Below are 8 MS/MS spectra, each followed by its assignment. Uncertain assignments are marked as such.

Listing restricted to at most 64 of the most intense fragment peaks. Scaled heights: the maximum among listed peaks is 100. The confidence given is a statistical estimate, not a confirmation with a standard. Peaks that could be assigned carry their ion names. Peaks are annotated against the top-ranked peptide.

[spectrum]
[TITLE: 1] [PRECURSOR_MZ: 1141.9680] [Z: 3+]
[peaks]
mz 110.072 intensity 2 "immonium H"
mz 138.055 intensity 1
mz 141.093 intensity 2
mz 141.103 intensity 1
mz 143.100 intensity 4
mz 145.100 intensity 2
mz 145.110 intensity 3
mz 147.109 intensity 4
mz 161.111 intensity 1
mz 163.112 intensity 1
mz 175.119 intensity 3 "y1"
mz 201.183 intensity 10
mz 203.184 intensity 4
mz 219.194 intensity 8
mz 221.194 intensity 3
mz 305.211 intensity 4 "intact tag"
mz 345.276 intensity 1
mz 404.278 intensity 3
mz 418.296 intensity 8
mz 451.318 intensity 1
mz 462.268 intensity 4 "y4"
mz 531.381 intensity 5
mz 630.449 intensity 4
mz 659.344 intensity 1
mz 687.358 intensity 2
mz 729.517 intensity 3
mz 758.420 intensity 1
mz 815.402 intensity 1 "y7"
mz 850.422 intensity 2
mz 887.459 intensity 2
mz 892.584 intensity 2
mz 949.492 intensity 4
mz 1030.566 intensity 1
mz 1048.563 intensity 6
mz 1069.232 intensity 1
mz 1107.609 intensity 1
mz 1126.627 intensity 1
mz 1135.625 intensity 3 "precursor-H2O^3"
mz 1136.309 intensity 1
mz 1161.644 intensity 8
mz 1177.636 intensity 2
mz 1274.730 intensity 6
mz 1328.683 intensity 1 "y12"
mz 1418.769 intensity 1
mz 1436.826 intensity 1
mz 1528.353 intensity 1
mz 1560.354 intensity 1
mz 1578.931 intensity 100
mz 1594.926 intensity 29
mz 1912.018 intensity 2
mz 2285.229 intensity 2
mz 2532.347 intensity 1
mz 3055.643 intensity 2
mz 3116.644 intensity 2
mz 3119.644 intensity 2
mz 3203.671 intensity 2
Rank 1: [+304.2054]-K[+304.2054]MLEEIM[+15.9949]K[+304.2054]YEASILTHDSSIR isolated at M+1
Confidence in the match: less likely, 30%
Alternative assignments: [+304.2054]-K[+304.2054]M[+15.9949]LEEIMK[+304.2054]YEASILTHDSSIR isolated at M+1 (less likely, 30%); other (about even, 40%)
The doubt is over which residue is modified.

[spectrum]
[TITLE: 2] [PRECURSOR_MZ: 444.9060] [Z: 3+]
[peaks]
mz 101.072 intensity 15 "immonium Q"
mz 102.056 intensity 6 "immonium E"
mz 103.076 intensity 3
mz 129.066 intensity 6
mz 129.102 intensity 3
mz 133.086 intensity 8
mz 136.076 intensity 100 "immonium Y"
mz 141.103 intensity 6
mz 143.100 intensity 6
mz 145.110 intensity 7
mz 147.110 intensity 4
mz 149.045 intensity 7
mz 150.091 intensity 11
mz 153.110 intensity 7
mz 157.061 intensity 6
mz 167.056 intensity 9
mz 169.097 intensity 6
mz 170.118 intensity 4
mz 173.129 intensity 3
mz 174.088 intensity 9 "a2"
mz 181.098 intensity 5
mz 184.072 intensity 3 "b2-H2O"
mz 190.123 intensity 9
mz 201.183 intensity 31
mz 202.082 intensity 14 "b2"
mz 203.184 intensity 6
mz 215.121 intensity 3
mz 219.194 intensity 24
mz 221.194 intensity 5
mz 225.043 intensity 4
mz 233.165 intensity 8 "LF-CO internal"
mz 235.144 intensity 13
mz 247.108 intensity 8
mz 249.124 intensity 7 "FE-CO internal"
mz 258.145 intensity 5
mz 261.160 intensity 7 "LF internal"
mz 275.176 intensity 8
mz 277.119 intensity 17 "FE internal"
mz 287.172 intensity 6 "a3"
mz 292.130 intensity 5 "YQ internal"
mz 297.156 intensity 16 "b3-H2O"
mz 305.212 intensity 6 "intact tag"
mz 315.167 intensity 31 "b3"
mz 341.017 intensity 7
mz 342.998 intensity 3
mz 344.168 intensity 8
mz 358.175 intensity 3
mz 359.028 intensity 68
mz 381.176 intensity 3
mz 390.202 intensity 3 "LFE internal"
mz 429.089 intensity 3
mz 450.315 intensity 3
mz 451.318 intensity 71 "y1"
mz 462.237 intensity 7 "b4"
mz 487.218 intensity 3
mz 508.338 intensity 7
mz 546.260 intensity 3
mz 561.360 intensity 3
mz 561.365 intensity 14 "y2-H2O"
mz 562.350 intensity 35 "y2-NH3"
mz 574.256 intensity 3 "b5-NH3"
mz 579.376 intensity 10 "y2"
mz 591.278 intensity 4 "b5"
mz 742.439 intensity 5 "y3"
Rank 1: NSLFEYQK[+304.2054]
Confidence in the match: almost certain, 99%

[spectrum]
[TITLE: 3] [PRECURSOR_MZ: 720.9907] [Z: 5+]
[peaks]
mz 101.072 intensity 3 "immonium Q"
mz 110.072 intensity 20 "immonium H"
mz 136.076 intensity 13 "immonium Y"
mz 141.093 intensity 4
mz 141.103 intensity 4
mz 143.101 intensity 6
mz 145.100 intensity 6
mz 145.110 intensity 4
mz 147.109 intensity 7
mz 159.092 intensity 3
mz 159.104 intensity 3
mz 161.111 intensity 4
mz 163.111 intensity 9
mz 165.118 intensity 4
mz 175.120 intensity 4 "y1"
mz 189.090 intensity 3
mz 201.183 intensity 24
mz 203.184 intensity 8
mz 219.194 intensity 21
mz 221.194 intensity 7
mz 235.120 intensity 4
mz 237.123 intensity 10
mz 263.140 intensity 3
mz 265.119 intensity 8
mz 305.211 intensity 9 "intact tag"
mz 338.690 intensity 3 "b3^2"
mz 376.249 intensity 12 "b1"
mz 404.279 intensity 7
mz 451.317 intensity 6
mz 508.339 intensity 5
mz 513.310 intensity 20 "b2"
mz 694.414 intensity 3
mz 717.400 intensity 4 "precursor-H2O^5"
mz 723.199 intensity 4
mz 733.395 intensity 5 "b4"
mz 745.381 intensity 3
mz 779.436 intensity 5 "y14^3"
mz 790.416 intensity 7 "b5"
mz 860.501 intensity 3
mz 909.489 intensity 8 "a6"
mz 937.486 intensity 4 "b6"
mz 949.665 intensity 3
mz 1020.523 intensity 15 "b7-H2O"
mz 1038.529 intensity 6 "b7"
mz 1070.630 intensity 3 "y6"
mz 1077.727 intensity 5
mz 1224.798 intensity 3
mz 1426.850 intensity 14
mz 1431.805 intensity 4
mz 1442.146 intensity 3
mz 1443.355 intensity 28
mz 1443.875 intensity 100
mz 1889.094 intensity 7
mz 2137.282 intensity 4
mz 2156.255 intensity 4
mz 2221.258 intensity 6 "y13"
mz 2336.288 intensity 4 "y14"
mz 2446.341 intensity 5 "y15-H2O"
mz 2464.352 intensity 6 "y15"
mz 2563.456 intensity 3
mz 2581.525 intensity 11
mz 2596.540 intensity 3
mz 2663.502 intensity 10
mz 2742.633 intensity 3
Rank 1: [+304.2054]-AHYGGFTVQN[+0.9840]EANK[+304.2054]YQISVNK[+304.2054]YR
Confidence in the match: more likely than not, 70%
Alternative assignments: [+304.2054]-AHYGGFTVQNEAN[+0.9840]K[+304.2054]YQISVNK[+304.2054]YR (less likely, 10%); [+304.2054]-AHYGGFTVQNEANK[+304.2054]YQISVNK[+304.2054]YR isolated at M+1 (less likely, 5%); [+304.2054]-AHYGGFTVQNEANK[+304.2054]YQ[+0.9840]ISVNK[+304.2054]YR (less likely, 5%)

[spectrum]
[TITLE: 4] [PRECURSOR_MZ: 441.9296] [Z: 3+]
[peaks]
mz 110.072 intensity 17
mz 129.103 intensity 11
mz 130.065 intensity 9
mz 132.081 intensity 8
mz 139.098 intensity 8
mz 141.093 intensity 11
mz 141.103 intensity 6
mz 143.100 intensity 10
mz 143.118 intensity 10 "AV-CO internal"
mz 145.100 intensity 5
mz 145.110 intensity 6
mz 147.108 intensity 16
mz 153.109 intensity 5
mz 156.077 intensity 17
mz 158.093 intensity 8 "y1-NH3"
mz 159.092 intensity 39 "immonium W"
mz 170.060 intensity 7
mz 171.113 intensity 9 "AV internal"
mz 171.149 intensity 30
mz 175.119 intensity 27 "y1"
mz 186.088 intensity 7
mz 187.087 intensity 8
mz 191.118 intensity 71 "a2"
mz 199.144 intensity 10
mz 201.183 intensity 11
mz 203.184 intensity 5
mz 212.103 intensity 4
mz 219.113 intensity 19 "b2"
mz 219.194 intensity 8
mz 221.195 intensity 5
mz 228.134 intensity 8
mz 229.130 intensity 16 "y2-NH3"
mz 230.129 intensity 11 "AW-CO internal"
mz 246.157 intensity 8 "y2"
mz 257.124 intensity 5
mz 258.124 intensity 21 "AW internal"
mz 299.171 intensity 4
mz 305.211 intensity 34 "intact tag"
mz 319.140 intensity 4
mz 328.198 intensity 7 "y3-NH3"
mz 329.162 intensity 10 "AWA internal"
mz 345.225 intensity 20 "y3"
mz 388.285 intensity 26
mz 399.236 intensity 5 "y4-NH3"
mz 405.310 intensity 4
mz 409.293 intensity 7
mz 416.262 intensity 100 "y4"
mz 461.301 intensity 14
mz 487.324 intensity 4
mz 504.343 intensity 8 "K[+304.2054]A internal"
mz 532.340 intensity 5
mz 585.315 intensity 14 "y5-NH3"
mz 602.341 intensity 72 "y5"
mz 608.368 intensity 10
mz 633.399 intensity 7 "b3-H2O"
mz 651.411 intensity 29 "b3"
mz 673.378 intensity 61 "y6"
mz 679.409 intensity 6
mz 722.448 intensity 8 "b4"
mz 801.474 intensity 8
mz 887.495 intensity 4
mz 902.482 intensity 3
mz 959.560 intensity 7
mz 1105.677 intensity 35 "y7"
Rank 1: AFK[+304.2054]AWAVAR
Confidence in the match: almost certain, 99%

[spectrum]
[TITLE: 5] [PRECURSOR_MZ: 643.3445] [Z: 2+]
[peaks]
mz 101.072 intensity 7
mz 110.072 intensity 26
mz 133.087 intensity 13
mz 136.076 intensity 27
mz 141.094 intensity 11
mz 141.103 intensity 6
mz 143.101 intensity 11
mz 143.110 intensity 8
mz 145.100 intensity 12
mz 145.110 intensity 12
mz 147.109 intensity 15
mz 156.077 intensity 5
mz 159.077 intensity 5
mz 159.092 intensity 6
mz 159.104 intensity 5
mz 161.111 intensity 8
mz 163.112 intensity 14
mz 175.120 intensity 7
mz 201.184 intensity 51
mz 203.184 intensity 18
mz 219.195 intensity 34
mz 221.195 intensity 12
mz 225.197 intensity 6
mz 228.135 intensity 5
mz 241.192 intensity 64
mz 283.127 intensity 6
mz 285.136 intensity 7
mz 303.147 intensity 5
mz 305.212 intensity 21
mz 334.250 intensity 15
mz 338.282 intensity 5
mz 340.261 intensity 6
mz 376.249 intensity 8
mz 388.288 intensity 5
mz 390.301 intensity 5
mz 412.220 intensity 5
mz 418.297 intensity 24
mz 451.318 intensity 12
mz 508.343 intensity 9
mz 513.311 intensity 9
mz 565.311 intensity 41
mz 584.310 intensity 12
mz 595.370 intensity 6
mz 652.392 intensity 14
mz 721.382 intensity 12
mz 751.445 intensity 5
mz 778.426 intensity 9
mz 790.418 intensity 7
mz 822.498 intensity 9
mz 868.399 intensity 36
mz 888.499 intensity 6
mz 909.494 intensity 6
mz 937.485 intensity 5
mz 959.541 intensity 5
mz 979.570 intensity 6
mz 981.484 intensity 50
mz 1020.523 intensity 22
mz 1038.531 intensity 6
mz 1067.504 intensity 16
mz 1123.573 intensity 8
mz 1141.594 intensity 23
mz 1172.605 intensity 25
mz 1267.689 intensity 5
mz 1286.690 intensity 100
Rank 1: unknown

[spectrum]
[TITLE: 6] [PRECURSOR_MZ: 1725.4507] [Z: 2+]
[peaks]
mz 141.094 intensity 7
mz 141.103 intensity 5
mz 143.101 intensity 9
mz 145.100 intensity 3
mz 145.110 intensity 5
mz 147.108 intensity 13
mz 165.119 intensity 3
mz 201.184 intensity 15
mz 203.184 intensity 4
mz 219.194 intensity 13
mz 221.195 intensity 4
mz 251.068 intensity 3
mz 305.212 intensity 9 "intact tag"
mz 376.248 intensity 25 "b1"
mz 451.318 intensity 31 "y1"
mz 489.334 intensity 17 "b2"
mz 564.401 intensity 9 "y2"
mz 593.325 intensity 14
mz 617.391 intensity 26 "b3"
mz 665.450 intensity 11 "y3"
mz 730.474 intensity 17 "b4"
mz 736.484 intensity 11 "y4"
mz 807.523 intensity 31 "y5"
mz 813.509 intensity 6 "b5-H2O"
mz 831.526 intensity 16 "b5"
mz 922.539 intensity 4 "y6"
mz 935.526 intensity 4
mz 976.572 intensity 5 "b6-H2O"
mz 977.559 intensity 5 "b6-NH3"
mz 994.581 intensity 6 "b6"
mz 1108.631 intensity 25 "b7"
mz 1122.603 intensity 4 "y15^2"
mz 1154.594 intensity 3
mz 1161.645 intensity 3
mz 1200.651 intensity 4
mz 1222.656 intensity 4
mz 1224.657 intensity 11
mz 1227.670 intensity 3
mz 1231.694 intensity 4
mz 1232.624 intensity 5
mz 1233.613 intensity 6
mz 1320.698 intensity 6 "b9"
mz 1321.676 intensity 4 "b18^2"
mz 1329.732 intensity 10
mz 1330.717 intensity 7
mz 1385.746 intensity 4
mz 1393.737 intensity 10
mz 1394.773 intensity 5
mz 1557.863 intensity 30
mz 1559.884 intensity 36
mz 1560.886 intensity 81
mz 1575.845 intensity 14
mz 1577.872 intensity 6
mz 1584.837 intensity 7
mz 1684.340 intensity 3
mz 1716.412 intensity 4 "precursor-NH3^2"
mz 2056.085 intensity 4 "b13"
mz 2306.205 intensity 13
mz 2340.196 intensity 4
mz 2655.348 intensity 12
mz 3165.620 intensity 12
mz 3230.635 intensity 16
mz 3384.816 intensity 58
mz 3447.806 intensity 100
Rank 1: [+304.2054]-AIQLTYNPDESSK[+304.2054]PNM[+15.9949]IDAATLK[+304.2054] isolated at M+1
Confidence in the match: highly likely, 90%

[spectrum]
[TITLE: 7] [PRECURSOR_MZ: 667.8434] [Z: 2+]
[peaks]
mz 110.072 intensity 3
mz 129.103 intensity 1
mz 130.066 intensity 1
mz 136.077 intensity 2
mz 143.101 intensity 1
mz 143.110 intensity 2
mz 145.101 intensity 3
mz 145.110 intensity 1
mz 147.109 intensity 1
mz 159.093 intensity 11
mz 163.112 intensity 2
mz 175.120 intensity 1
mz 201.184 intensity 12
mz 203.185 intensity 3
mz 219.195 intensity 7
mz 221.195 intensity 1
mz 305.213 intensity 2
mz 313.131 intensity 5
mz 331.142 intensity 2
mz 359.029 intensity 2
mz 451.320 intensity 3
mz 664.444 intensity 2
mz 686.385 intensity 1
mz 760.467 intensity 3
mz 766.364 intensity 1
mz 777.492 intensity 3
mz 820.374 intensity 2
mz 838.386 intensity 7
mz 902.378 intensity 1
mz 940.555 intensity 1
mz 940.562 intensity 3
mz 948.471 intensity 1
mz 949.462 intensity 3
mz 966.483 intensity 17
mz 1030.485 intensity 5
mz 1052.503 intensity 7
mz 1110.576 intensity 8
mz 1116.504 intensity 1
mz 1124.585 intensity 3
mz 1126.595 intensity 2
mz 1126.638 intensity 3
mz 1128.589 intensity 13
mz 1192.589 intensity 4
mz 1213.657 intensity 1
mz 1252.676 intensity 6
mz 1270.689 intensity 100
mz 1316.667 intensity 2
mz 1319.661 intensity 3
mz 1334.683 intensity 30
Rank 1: no peptide assigned

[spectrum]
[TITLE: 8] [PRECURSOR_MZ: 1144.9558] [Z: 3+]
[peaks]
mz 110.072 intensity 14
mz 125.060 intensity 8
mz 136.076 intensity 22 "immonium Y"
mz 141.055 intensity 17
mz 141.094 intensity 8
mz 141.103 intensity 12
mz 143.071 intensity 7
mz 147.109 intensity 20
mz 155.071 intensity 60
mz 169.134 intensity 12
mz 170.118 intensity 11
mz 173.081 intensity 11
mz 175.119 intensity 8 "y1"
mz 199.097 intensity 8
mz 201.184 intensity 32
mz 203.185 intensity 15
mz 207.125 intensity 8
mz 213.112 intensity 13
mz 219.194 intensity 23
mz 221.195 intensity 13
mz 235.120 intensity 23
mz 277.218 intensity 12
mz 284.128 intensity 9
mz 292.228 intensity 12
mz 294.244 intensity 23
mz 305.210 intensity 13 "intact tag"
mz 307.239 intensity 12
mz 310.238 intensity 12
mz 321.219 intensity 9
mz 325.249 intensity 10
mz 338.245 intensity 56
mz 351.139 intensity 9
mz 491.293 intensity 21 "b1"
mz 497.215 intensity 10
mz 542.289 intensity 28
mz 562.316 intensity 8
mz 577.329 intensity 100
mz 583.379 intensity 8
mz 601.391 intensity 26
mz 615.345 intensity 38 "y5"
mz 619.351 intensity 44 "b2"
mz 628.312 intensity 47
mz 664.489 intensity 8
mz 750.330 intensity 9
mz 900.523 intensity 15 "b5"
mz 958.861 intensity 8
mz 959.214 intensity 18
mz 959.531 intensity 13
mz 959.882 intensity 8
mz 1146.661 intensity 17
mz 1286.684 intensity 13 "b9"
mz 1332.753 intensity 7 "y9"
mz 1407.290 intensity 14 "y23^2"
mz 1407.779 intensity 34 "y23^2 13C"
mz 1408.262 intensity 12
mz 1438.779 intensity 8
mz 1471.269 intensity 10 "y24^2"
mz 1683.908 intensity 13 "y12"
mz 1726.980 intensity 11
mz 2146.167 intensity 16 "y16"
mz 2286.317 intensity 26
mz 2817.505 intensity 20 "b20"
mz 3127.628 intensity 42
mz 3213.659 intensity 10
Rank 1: [+304.2054]-WQPAIATVDSYVISYTGEK[+304.2054]VPEITR isolated at M+1
Confidence in the match: highly likely, 90%

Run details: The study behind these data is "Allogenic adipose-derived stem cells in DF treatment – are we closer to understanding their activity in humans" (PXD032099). The sample material stems from Homo sapiens. The enzyme used for digestion was trypsin. The measurements were made on Q Exactive. Fragments with a clear isotope pattern were recalculated as singly charged ions.